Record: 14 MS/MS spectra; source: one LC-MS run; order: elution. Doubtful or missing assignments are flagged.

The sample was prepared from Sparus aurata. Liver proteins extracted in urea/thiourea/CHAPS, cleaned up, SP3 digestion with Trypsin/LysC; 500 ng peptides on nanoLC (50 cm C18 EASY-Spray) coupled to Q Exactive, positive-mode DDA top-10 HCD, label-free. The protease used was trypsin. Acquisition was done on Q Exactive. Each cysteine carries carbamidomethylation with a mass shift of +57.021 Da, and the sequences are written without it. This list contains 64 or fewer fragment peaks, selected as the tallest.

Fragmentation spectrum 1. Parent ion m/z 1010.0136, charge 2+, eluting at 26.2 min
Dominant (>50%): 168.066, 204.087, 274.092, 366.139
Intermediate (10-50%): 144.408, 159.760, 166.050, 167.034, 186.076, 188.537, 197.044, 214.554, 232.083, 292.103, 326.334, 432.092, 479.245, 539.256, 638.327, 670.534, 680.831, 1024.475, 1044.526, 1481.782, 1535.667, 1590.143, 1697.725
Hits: {"STNVHVYSRPGASAISASSK": 0.60, "none of these": 0.40}
Annotated peaks: 479.245 y5; 539.256 b5; 638.327 b6; 1044.526 b9

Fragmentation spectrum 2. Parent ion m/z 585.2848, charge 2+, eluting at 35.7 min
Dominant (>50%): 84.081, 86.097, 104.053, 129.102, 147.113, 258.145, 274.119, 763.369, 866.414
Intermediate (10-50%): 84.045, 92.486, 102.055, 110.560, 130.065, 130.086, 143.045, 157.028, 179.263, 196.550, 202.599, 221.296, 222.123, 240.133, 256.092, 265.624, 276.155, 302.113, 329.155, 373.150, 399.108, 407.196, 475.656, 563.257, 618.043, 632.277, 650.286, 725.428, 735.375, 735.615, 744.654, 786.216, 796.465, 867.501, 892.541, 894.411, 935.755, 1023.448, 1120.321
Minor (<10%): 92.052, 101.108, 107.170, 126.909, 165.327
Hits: {"RGDYASLMEK": 0.99}
Share of listed intensity explained: 63%
Bond coverage: 6 of 9
Organism: Sparus aurata
Order taken from the database: R1-D3, Y4-A5
Annotated peaks: 147.113 y1; 276.155 y2; 407.196 y3; 329.155 b3; 563.257 b5; 650.286 b6; 763.369 b7; 894.411 b8; 1023.448 b9; 129.102 y1-H2O; 130.086 y1-NH3; 258.145 y2-H2O; 632.277 b6-H2O; 735.375 a7; 866.414 a8; 84.045 E-H2O immonium; 84.081 K-NH3 immonium; 86.097 L/I immonium; 101.108 K immonium; 102.055 E immonium; 104.053 M immonium
Likely interfering peptide: DWAAPRPVEK (2+), giving 302.113 b2; 373.150 b3; 725.428 y6; 796.465 y7; 867.501 y8

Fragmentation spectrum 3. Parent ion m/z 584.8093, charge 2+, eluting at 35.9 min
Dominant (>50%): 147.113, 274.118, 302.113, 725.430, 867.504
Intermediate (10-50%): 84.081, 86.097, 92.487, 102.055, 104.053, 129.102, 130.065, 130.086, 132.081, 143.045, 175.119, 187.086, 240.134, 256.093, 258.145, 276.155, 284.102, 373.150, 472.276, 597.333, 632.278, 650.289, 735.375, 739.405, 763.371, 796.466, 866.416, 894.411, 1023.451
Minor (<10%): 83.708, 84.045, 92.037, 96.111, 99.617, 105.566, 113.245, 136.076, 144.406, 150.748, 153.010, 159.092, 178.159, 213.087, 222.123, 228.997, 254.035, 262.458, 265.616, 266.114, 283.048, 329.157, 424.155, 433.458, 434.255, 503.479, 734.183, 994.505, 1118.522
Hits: {"DWAAPRPVEK": 0.99}
Share of listed intensity explained: 58%
Bond coverage: 6 of 9
Organism: Sparus aurata
Order taken from the database: D1-W2, P5-R6, P7-V8
Annotated peaks: 147.113 y1; 276.155 y2; 472.276 y4; 725.430 y6; 796.466 y7; 867.504 y8; 434.255 y8^2; 302.113 b2; 373.150 b3; 129.102 y1-H2O; 130.086 y1-NH3; 258.145 y2-H2O; 284.102 b2-H2O; 274.118 a2; 240.134 internal AAP; 84.045 E-H2O immonium; 84.081 K-NH3 immonium; 102.055 E immonium; 159.092 W immonium
Likely interfering peptide: RGDYASLMEK (2+), giving 329.157 b3; 650.289 b6; 763.371 b7; 894.411 b8; 1023.451 b9

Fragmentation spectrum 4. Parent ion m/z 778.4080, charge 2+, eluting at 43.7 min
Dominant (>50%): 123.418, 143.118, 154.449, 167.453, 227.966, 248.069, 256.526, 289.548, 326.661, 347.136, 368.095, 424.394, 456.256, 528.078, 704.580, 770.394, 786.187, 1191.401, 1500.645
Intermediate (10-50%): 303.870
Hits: {"SCVLNLEQRPSPR": 0.90}
Share of listed intensity explained: 22%
Bond coverage: 3 of 12
Organism: Sparus aurata
Order taken from the database: S1-C2, L4-R9, P10-R13
Annotated peaks: 456.256 y4; 248.069 b2; 347.136 b3

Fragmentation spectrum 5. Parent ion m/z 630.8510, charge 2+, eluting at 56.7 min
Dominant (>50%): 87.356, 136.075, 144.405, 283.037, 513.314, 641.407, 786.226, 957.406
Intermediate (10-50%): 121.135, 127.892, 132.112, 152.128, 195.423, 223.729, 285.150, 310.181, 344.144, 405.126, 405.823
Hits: {"DDLYLKPIQR": 0.90}
Share of listed intensity explained: 30%
Bond coverage: 3 of 9
Order taken from the database: D1-L3, Y4-L5, P7-R10
Annotated peaks: 513.314 y4; 641.407 y5; 344.144 b3; 136.075 Y immonium

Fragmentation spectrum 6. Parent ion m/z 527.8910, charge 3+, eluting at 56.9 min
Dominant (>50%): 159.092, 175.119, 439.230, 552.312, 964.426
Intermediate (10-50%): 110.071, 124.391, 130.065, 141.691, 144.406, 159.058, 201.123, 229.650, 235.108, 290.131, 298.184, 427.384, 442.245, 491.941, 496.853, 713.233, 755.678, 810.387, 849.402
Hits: {"MWNDADCHLTYR": 0.90}
Share of listed intensity explained: 45%
Bond coverage: 5 of 11
Organism: Sparus aurata
Order taken from the database: M1-A5, C7-H8, T10-Y11
Annotated peaks: 175.119 y1; 439.230 y3; 552.312 y4; 849.402 y6; 964.426 y7; 290.131 a2; 110.071 H immonium; 159.092 W immonium

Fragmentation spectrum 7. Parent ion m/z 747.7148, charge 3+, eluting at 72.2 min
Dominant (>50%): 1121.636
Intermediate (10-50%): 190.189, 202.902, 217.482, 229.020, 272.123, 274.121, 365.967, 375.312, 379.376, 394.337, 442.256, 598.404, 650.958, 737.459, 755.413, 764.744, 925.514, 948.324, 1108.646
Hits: {"ICSSSQTNIEPVGILTTQHR": 0.60, "none of these": 0.40}
Annotated peaks: 755.413 y6; 925.514 y8; 1121.636 y10; 274.121 b2

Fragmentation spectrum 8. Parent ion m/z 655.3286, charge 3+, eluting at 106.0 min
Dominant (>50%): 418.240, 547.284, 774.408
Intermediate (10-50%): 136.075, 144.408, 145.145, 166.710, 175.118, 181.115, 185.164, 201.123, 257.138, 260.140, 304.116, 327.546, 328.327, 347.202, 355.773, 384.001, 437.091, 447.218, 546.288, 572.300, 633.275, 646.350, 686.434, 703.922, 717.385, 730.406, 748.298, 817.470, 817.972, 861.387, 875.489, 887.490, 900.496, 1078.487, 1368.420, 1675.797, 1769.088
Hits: {"LVSQDNFGTDLGAVEAATR": 0.90}
Share of listed intensity explained: 44%
Bond coverage: 8 of 18
Organism: Sparus aurata
Order taken from the database: L1-D10, A17-T18
Annotated peaks: 175.118 y1; 347.202 y3; 418.240 y4; 547.284 y5; 646.350 y6; 717.385 y7; 774.408 y8; 887.490 y9; 185.164 a2

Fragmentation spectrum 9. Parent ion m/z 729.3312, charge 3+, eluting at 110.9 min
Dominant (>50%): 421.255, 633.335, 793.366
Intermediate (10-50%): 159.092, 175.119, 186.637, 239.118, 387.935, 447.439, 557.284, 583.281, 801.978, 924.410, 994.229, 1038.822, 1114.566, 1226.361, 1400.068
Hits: {"YPIANGLGCTNTMCPDVFR": 0.90}
Share of listed intensity explained: 53%
Bond coverage: 5 of 18
Organism: Sparus aurata
Order taken from the database: Y1-T12, P15-D16, V17-F18
Annotated peaks: 175.119 y1; 421.255 y3; 633.335 y5; 793.366 y6; 924.410 y7

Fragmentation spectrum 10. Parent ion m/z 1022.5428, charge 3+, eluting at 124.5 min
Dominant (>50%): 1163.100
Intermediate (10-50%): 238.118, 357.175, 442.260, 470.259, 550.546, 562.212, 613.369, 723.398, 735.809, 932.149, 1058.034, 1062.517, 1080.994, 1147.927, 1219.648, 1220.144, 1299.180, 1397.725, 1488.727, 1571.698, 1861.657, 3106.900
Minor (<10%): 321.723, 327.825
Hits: {"GLTPTGTLPLGVLSGGRPSLESATVEAEEAR": 0.60, "none of these": 0.40}
Annotated peaks: 1062.517 y10; 1488.727 y14; 1058.034 y21^2; 1163.100 y23^2; 1219.648 y24^2; 1397.725 y28^2; 932.149 y28^3; 470.259 b5; 723.398 b8-H2O; 357.175 internal TPTG; 1220.144 y24^2 M+1

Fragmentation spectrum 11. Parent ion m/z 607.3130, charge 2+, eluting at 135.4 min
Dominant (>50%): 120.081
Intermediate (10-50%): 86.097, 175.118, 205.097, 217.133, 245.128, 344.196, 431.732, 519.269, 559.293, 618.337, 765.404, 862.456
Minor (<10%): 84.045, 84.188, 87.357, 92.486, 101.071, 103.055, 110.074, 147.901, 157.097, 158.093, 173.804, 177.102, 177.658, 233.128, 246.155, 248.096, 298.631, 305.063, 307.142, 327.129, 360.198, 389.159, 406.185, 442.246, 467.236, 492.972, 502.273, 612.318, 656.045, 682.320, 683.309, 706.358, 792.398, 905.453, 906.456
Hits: {"FGFPFVICAR": 0.99}
Share of listed intensity explained: 75%
Bond coverage: 8 of 9
Organism: Sparus aurata
Order taken from the database: F1-G2
Annotated peaks: 175.118 y1; 246.155 y2; 406.185 y3; 519.269 y4; 618.337 y5; 765.404 y6; 862.456 y7; 431.732 y7^2; 205.097 b2; 158.093 y1-NH3; 389.159 y3-NH3; 177.102 a2; 217.133 internal FP-CO; 245.128 internal FP; 344.196 internal PFV; 86.097 L/I immonium; 120.081 F immonium

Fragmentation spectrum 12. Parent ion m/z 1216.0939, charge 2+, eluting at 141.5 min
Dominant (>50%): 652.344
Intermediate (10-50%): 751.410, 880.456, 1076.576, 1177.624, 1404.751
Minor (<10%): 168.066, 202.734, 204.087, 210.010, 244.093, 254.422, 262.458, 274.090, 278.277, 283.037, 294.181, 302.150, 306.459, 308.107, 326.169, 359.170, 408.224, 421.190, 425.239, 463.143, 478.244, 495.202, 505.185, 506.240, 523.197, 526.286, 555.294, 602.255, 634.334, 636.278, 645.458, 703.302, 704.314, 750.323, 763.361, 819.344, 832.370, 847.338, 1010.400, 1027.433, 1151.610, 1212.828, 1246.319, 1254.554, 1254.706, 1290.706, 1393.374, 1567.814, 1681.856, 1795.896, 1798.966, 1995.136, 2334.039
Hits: {"AGSCFINNYNITPVEVPFGGFK": 0.99}
Share of listed intensity explained: 77%
Bond coverage: 14 of 21
Organism: Sparus aurata
Order taken from the database: A1-F5, P13-V14, F21-K22
Annotated peaks: 294.181 y2; 408.224 y4; 555.294 y5; 652.344 y6; 751.410 y7; 880.456 y8; 1076.576 y10; 1177.624 y11; 1290.706 y12; 1404.751 y13; 1567.814 y14; 1681.856 y15; 1795.896 y16; 523.197 b5; 636.278 b6; 750.323 b7; 1027.433 b9; 1254.554 b11; 505.185 b5-H2O; 847.338 b8-NH3; 1010.400 b9-NH3; 495.202 a5; 302.150 internal PFG; 308.107 internal CF; 326.169 internal PVE; 359.170 internal PFGG; 421.190 internal CFI; 425.239 internal PVEV; 506.240 internal PFGGF

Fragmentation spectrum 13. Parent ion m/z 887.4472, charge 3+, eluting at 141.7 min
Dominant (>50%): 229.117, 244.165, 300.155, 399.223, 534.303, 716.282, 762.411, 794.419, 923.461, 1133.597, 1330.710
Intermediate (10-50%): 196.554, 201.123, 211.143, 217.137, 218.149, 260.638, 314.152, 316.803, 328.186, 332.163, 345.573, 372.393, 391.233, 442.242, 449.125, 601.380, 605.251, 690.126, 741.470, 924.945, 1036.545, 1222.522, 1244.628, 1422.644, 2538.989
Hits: {"AVEVVNSLPGLCCQPLEGGAFAFPK": 0.90}
Share of listed intensity explained: 48%
Bond coverage: 9 of 24
Organism: Sparus aurata
Order taken from the database: A1-E3, V5-L8, P9-Q14, G18-A22, P24-K25
Annotated peaks: 244.165 y2; 391.233 y3; 794.419 y8; 923.461 y9; 1036.545 y10; 1133.597 y11; 924.945 y17^2; 300.155 b3; 399.223 b4; 1244.628 y12-NH3; 328.186 internal VEV; 449.125 internal CCQ; 716.282 internal PGLCCQ

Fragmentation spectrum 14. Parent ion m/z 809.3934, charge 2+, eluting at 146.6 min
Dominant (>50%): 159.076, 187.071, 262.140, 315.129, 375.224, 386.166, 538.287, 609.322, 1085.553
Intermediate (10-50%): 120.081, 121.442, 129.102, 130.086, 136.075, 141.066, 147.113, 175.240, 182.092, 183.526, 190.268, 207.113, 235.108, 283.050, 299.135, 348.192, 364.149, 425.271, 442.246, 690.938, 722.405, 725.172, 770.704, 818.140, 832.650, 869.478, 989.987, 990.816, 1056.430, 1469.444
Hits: {"DAQAFSEFIAYLDK": 0.99}
Share of listed intensity explained: 69%
Bond coverage: 11 of 13
Organism: Sparus aurata
Order taken from the database: D1-A2, S6-E7
Annotated peaks: 147.113 y1; 262.140 y2; 375.224 y3; 538.287 y4; 609.322 y5; 722.405 y6; 869.478 y7; 1085.553 y9; 187.071 b2; 315.129 b3; 386.166 b4; 129.102 y1-H2O; 130.086 y1-NH3; 159.076 a2; 207.113 internal FS-CO; 235.108 internal FS; 348.192 internal IAY; 364.149 internal FSE; 120.081 F immonium; 136.075 Y immonium